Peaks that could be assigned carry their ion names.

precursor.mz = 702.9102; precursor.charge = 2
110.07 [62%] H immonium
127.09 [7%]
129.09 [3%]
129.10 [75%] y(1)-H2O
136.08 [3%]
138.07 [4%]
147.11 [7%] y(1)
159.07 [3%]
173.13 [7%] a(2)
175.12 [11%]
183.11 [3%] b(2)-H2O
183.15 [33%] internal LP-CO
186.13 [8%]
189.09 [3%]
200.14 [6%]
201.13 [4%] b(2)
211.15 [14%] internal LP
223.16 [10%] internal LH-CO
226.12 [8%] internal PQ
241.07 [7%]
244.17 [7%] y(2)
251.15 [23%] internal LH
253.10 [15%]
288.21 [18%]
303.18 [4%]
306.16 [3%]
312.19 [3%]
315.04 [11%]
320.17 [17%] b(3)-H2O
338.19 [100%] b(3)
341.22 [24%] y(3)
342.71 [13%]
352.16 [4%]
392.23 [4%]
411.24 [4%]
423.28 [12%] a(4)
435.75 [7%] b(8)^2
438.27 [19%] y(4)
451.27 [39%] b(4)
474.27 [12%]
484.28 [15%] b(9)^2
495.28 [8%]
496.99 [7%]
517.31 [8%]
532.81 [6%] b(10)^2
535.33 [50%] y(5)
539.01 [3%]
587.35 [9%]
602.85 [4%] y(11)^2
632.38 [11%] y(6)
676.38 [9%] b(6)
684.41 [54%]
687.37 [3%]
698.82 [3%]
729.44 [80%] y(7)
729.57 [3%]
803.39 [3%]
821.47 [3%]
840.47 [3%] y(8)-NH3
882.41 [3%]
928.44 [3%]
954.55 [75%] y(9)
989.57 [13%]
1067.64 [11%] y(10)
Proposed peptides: {"SLHLPQPPPPPPK": "confident"}
Modified residues: none
Monoisotopic mass: 1403.7925 Da
Share of listed intensity explained: 73%
Bonds covered: 10 of 12
Protein match: Zinc finger and BTB domain-containing protein 39 (ZBTB39, O15060)
Taxon: Homo sapiens

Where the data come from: The biological source of the sample is Homo sapiens. Precursor fragmentation: HCD.